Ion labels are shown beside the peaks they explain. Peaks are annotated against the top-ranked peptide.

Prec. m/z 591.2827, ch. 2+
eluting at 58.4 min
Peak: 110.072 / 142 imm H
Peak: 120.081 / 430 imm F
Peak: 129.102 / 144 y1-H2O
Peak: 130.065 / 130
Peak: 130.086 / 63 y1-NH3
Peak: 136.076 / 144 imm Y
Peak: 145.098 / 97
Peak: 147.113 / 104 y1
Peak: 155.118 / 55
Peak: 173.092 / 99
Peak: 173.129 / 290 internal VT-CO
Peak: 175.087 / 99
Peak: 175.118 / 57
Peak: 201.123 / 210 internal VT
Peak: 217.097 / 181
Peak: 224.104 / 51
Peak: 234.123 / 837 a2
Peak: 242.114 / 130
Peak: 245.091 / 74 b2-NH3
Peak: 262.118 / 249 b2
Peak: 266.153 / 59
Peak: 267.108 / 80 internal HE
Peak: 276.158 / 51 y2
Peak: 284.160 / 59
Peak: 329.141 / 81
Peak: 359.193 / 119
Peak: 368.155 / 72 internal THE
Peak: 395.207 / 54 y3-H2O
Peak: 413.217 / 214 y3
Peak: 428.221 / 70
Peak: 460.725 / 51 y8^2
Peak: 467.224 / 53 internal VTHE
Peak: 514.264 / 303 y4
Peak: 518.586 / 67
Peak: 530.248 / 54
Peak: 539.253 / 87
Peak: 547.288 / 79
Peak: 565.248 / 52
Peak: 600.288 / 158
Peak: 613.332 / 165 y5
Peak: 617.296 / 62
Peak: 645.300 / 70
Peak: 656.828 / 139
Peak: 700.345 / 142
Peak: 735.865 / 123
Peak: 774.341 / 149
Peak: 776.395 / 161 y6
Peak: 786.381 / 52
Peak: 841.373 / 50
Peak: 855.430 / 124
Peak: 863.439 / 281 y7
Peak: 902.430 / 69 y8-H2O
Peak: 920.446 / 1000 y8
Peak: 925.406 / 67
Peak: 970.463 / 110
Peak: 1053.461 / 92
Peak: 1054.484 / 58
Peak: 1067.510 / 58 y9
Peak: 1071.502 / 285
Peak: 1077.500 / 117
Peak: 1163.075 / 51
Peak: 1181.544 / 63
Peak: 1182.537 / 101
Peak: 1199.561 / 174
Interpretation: NFGSYVTHEK
Reliability: 0.99
Modifications: none
Chemical formula: C53H76N14O17
Matched intensity: 58%
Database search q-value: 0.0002
Source protein: Dynein light chain 1, cytoplasmic (DYN2, Q02647)
Species: Saccharomyces cerevisiae
Neutral mass: 1180.551 Da
Order taken from the database: none

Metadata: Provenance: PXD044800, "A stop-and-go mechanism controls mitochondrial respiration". The sample under study is from Saccharomyces cerevisiae. Experimental condition: material: mitochondria. Proteins were subjected to digestion with trypsin. Acquired on Orbitrap Exploris 480.